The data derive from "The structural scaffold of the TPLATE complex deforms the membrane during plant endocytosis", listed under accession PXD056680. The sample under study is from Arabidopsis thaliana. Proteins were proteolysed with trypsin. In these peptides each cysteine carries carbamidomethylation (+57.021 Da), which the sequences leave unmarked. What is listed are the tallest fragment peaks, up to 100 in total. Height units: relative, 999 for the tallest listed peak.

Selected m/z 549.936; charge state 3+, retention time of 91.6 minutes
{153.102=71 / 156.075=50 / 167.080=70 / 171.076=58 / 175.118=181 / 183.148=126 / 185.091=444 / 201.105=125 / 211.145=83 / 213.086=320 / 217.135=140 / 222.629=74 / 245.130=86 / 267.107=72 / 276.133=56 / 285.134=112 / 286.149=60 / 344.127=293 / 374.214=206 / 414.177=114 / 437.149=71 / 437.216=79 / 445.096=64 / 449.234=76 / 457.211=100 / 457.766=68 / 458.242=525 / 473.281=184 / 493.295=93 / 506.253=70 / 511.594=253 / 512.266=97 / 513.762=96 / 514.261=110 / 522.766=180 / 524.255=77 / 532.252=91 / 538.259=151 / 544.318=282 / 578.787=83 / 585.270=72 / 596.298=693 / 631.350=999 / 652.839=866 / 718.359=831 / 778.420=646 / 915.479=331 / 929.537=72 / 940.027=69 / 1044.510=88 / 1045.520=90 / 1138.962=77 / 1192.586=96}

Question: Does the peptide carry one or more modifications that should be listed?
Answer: None to report.

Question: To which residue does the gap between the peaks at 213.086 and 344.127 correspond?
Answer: A gap of 131.041 fits methionine (M), residue mass 131.040.

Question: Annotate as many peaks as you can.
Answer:
y1: 175.12
y3: 374.21
y4: 473.28
y5: 544.32
y6: 631.35
y7: 778.42
y8: 915.48
y8(2+): 458.24
y9: 1044.51
y9(2+): 522.77
y10(2+): 596.30
y11(2+): 652.84
y12(2+): 718.36
y13(3+): 511.59
b2: 213.09
b3: 344.13
b4: 457.21
y2-NH3: 286.15
y8-H2O(2+): 449.23
y9-H2O(2+): 513.76
a2: 185.09
internal-ML-CO: 217.14
internal-ML: 245.13
internal-EH: 267.11
internal-HF: 285.13
internal-FEH: 414.18
y9-H2O(2+) isotope: 514.26
y9 isotope: 1045.52

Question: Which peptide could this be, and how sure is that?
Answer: DPMLFEHFSAVAQR, 99%